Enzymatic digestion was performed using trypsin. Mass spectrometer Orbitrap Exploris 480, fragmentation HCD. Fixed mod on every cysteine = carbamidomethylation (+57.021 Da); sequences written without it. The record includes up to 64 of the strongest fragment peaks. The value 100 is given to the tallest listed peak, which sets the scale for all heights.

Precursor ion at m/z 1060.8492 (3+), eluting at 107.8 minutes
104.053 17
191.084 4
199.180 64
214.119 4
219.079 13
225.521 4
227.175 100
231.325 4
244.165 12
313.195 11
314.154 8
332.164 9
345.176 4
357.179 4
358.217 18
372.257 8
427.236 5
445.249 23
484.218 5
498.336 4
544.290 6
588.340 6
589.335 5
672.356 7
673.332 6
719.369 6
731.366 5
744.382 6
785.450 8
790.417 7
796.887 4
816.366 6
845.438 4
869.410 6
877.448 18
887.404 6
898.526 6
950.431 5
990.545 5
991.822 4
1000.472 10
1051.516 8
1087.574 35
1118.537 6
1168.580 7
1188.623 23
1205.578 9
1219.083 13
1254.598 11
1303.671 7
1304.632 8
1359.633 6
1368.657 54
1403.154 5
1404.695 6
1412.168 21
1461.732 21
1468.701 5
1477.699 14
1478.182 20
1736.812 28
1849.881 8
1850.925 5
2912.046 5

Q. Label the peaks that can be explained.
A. y2 +PK (244.165); y3 +K (372.257); y5 +SE (588.340); y6 +M (719.369); y7 +A (790.417); y8 +S (877.448); y9 +I (990.545); y10 +P (1087.574); y10^2 (544.290); y11 +T (1188.623); y12 +D (1303.671); y13 +T (1404.695); y14 +G (1461.732); y14^2 (731.366); y15^2 +M (796.887); y17 +GS (1736.812); y18 +I (1849.881); y23^2 (1168.580); y24^2 +T (1219.083); y25^2 +A (1254.598); y27^2 +PM (1368.657); y28^2 +S (1412.168); y29^2 +M (1477.699); b2 +IL (227.175); b3 +M (358.217); b4 +S (445.249); b6 +PM (673.332); b7 +A (744.382); b8 +T (845.438); y27-H2O^2 (1359.633); y28-H2O^2 (1403.154); y29-H2O^2 (1468.701); b4-H2O (427.236); a2 (199.180); internal MS-CO (191.084); internal MS (219.079); internal LMS-H2O (314.154); internal LMS (332.164); internal SEK (345.176); immonium M (104.053)

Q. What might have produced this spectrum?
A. ILMSPMATTGQEAIGSMGTDTPISAMSEKPK
Chance of being right: 99%
Also possible: none in contention

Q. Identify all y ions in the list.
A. y2, y3, y5, y6, y7, y8, y9, y10, y11, y12, y13, y14, y15, y17, y18, y23, y24, y25, y27, y28 and y29.

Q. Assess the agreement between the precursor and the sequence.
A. Expected m/z 1060.8480; deviation +1.1 ppm.